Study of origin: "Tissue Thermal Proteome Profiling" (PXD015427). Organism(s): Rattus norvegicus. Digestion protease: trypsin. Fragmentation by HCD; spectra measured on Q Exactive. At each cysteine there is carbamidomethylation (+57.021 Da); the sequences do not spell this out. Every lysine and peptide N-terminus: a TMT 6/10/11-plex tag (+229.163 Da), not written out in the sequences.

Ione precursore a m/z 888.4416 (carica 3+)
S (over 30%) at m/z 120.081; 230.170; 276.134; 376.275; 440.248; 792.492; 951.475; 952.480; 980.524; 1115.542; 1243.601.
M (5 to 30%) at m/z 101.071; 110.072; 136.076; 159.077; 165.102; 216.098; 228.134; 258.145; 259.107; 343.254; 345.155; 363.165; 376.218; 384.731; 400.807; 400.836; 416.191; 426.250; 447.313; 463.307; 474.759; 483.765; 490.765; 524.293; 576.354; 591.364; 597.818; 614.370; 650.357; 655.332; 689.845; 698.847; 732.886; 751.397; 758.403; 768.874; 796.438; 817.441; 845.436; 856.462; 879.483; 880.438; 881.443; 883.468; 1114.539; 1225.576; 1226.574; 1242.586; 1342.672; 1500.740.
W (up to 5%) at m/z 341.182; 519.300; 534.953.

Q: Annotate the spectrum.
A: y1 +K at 376.275, y2 +A at 447.313, y3 +E at 576.354, y5 +GY at 796.438, y6 +S at 883.468, y7 +P at 980.524, y7++ at 490.765, b1 +L at 343.254, b4 +PSS at 614.370, b5++ +H at 376.218, b6 +Q at 879.483, b6++ at 440.248, b7++ +S at 483.765, b9++ +VE at 597.818, b10++ +D at 655.332, b11++ +S at 698.847, b7-H2O++ at 474.759, b8-H2O++ at 524.293, b11-H2O++ at 689.845, b13-H2O++ at 768.874, imm Q at 101.071, imm H at 110.072, imm Y at 136.076, intact tag at 230.170

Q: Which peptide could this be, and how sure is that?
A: LPSSHQSVEDSASEPSGYEAK, 99%

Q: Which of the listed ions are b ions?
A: b1, b4, b5, b6, b7, b9, b10 and b11.